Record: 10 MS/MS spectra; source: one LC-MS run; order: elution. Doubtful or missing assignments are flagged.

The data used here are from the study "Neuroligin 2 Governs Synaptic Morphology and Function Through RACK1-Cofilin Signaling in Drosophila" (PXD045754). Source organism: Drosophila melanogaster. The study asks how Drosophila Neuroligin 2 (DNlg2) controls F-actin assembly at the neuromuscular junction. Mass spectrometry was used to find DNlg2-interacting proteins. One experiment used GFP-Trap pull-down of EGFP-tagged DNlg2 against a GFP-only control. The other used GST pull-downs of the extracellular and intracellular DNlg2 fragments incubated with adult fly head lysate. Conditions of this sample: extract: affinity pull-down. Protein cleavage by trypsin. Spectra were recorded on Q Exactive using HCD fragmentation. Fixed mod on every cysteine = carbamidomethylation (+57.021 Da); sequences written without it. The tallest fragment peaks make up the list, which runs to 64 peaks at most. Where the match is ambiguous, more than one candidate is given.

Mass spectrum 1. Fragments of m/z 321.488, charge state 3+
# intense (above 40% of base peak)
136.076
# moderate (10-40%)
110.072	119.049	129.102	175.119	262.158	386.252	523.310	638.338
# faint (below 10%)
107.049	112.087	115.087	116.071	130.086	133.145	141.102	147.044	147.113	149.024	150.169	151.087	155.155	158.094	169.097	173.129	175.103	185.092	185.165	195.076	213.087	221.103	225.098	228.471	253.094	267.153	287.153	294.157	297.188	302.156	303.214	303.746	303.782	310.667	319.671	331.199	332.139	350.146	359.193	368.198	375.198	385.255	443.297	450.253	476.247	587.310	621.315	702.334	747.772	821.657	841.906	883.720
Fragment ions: 147.113 [y1 +K] | 359.193 [y3 +PD] | 587.310 [y5 +LD] | 294.157 [y5(2+)] | 702.334 [y6 +D] | 129.102 [y1-H2O] | 130.086 [y1-NH3]
Shortlist: {"M[Oxidation]LDLDPDK": "45%"}

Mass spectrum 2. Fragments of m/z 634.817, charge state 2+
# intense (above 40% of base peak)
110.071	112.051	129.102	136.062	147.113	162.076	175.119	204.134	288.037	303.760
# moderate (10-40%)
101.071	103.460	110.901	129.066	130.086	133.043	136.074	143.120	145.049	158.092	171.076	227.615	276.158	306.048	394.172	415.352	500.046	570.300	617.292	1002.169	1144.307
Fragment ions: none
Shortlist: not identified

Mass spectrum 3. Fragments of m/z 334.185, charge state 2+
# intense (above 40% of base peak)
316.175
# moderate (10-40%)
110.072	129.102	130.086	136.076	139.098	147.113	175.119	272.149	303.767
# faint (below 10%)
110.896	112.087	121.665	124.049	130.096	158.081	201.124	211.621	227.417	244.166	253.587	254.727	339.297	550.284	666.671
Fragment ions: none
Shortlist: unassigned

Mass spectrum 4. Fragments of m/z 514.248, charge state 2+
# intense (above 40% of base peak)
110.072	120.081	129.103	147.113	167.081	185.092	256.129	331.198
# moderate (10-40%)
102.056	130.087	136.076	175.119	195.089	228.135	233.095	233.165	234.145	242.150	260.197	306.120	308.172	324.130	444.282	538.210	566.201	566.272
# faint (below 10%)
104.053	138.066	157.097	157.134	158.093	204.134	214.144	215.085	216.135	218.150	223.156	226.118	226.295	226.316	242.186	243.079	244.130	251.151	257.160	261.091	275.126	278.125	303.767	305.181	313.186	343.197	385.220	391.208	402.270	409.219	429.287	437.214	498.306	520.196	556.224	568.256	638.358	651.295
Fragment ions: 147.113 [y1 +K] | 234.145 [y2 +S] | 331.198 [y3 +P] | 444.282 [y4 +L] | 638.358 [y6 +GH] | 261.091 [b2 +EM] | 129.103 [y1-H2O] | 130.087 [y1-NH3] | 216.135 [y2-H2O] | 313.186 [y3-H2O] | 243.079 [b2-H2O] | 566.201 [b5-H2O] | 102.056 [a1] | 233.095 [a2] | 306.120 [internal EGH-H2O] | 308.172 [internal GHL] | 324.130 [internal EGH] | 437.214 [internal EGHL] | 104.053 [imm(M)] | 110.072 [imm(H)]
Shortlist: {"EMEGHLPSK": "95%"}

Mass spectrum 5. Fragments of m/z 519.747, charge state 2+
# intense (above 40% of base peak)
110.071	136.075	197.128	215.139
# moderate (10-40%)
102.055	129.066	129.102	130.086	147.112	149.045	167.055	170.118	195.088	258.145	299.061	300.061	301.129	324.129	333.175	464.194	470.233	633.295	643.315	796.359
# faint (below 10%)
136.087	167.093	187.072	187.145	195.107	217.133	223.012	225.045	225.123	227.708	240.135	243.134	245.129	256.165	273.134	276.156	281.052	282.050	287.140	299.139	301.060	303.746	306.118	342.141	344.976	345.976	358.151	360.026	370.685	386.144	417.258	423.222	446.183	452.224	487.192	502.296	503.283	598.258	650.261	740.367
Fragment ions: 147.112 [y1 +K] | 276.156 [y2 +E] | 333.175 [y3 +G] | 470.233 [y4 +H] | 633.295 [y5 +Y] | 796.359 [y6 +Y] | 243.134 [b2 +EI] | 129.102 [y1-H2O] | 130.086 [y1-NH3] | 258.145 [y2-H2O] | 452.224 [y4-H2O] | 225.123 [b2-H2O] | 102.055 [a1] | 215.139 [a2] | 167.093 [internal HG-CO] | 187.072 [internal GE] | 195.088 [internal HG] | 273.134 [internal YH-CO] | 301.129 [internal YH] | 306.118 [internal HGE-H2O] | 324.129 [internal HGE] | 358.151 [internal YHG] | 464.194 [internal YYH] | 487.192 [internal YHGE] | 110.071 [imm(H)] | 136.075 [imm(Y)]
Shortlist: {"EIYYHGEK": "95%"}

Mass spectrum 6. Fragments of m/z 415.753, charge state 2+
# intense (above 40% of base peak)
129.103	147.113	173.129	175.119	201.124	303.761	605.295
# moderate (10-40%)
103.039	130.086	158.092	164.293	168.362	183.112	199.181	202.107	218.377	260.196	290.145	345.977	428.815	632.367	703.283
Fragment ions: none
Shortlist: no peptide assigned

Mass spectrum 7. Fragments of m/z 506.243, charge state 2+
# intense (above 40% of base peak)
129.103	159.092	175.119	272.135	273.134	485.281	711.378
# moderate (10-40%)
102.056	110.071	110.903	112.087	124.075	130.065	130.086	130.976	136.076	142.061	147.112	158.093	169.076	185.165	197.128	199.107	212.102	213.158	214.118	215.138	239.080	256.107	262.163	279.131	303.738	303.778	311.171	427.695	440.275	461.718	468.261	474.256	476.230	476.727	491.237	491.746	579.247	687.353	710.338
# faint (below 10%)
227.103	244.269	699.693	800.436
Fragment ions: none
Shortlist: unknown

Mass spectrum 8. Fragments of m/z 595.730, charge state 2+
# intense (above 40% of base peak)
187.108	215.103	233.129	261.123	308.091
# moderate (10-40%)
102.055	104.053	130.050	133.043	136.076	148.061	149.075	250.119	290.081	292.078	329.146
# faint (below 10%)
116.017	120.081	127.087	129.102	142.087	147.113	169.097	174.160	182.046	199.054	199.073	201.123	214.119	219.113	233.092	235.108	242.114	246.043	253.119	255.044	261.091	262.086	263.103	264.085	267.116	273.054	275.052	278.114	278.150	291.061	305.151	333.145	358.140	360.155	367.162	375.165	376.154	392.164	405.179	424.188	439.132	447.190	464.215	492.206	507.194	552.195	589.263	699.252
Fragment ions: 148.061 [y1 +E] | 308.091 [y2 +C] | 439.132 [y3 +M] | 699.252 [y5 +PY] | 215.103 [b2 +DV] | 329.146 [b3 +N] | 492.206 [b4 +Y] | 589.263 [b5 +P] | 130.050 [y1-H2O] | 290.081 [y2-H2O] | 187.108 [a2] | 464.215 [a4] | 214.119 [internal VN] | 233.129 [internal YP-CO] | 250.119 [internal NY-CO] | 261.123 [internal YP] | 264.085 [internal MC-CO] | 278.114 [internal NY] | 292.078 [internal MC] | 375.165 [internal NYP] | 392.164 [internal PYM] | 424.188 [internal YPY] | 552.195 [internal PYMC] | 102.055 [imm(E)] | 104.053 [imm(M)] | 133.043 [imm(C(cam))] | 136.076 [imm(Y)]
Shortlist: {"DVNYPYMCE": "90%"}

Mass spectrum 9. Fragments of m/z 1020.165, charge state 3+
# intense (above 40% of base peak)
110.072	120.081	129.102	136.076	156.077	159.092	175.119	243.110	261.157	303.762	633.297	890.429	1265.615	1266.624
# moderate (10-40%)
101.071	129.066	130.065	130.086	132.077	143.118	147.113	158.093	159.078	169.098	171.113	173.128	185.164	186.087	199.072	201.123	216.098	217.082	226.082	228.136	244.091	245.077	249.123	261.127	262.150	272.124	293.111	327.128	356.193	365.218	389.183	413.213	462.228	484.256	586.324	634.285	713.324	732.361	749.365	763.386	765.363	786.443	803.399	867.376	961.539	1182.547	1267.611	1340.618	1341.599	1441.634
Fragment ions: none
Shortlist: unidentified

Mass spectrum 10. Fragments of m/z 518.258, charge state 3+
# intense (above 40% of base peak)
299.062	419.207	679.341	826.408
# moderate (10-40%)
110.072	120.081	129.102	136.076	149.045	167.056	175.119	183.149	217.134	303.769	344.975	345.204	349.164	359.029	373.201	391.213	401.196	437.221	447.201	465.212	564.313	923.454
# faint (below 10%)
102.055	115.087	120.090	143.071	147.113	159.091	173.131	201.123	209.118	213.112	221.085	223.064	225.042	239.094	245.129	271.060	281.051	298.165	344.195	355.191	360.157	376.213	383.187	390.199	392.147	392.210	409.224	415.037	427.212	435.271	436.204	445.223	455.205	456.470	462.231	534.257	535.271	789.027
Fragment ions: none
Shortlist: no confident match